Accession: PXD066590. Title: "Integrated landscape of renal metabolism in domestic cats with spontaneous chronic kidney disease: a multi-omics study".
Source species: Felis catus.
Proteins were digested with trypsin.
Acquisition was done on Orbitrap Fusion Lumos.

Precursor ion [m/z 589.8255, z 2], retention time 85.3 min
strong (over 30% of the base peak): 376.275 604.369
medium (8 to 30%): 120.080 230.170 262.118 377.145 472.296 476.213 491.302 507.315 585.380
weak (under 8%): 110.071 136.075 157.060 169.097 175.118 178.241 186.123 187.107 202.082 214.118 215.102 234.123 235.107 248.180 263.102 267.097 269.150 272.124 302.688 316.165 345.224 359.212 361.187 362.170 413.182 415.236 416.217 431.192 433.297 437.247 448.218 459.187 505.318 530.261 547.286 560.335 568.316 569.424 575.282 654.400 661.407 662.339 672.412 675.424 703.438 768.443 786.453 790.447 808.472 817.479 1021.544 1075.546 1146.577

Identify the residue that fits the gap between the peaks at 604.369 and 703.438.
The interval measures 99.069 and matches valine (V), residue mass 99.068.

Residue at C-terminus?
That is lysine (K).

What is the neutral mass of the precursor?
1177.636 Da, where the mass equals 2 times (m/z − 1.00728).

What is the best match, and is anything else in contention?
{"VDFNVPMK(tmt)": "very high, 99%"}

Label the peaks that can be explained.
[(604.369, "y3"), (376.275, "y1"), (230.170, "tag ion"), (262.118, "internal FN"), (120.080, "imm F"), (507.315, "y2"), (377.145, "internal DFN"), (476.213, "b4"), (703.438, "y4"), (362.170, "b3"), (215.102, "b2"), (263.102, "internal DF"), (235.107, "internal DF-CO"), (575.282, "b5"), (361.187, "internal FNV"), (448.218, "a4"), (459.187, "b4-NH3"), (214.118, "internal NV"), (186.123, "internal NV-CO"), (234.123, "internal FN-CO"), (187.107, "a2"), (817.479, "y5"), (547.286, "a5")]

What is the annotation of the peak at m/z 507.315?
The ion at m/z 507.315 is y2, corresponding to the last 2 residues (MK), charge 1+.

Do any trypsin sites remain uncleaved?
No missed sites.

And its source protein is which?
Phosphoglycerate kinase (PGK2, A0ABI7YIU8), residues 132 to 139 (not unique: other genes encoding it, 1).